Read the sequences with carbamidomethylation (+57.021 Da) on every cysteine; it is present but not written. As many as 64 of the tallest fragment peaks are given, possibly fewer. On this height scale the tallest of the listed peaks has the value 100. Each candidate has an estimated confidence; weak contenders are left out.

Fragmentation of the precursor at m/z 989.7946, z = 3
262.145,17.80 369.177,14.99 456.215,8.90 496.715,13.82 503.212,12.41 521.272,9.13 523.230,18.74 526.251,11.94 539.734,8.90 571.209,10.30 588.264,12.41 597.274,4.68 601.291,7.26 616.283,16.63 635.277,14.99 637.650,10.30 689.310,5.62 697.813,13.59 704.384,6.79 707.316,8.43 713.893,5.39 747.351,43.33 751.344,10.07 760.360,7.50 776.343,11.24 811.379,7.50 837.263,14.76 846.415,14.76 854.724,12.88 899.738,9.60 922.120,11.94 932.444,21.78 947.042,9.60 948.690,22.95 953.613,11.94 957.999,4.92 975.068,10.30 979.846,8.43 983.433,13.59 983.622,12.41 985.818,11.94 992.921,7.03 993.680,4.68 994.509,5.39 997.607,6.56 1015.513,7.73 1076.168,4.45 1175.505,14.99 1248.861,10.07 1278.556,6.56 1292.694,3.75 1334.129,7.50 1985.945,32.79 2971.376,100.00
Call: SVNSDKEASANQYVVVTPSNHCGFNSR
Estimated confidence: 0.90
Also possible: none found
Formula: C123H191N39O45S
Monoisotopic mass: 2966.3577 Da
Precursor error: +1.4 ppm
Matched intensity: 22%
Bonds covered: 9 of 26
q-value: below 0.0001
Observed mass: 2966.362 Da
Annotation: 503.212 [b5], 539.734 [y9^2], 588.264 [y10^2], 616.283 [b12^2], 689.310 [b13-NH3^2], 697.813 [b13^2], 747.351 [b14^2], 760.360 [b7], 846.415 [b16^2], 1175.505 [y10], 1334.129 [y24^2]

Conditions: The sample comes from Caulobacter vibrioides NA1000. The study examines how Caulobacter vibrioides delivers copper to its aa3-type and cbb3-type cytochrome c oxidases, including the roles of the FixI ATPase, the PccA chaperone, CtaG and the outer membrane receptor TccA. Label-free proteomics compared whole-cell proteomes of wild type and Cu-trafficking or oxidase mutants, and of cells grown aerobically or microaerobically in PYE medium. Sample details: strain: NA1000; material: whole cells. Peptides were generated by digestion with trypsin. Data acquired on timsTOF Pro.